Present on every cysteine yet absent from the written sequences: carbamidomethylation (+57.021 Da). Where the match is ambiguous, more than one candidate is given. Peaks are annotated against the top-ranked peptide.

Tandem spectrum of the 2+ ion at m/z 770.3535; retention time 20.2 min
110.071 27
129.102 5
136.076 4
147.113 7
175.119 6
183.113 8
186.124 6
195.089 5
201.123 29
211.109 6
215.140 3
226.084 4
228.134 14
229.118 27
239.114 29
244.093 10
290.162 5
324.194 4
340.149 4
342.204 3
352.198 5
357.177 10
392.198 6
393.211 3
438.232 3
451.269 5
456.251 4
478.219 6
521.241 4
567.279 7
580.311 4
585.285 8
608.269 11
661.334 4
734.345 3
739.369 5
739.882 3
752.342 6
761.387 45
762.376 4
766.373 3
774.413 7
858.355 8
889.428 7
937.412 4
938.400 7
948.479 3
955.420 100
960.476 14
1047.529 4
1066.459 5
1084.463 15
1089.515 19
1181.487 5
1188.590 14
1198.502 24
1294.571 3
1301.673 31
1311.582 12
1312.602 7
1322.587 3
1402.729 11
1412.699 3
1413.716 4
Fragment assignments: 147.113 y1, 392.198 y3, 521.241 y4, 608.269 y5, 858.355 y7, 955.420 y8, 478.219 y8(2+), 1084.463 y9, 1198.502 y10, 1311.582 y11, 229.118 b2, 342.204 b3, 456.251 b4, 585.285 b5, 129.102 y1-18, 937.412 y8-18, 938.400 y8-17, 1066.459 y9-18, 1181.487 y10-17, 1294.571 y11-17, 211.109 b2-18, 324.194 b3-18, 438.232 b4-18, 567.279 b5-18, 752.342 b7-17, 201.123 a2, 226.084 internal NE-18, 228.134 internal LN, 244.093 internal NE, 357.177 internal LNE, 136.076 Imm-Y
Potential peptides:
1. EVLNEPSYSENMK | high
Chemical formula: C65H102N16O25S | Calculated monoisotopic mass: 1538.6923 Da | Mass error: +0.1 ppm | Bond coverage: 9 of 12 | Stretches of unproven order: E1-V2, S7-Y8, N11-M12

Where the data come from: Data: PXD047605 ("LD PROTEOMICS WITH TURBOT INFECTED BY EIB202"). Sample species: Scophthalmus maximus. Conditions of this sample: material: liver lipid droplets; time: 48 hours post-injection; treatment: PBS injection (control). Digested with trypsin. Instrument and fragmentation method: Q Exactive HF, HCD.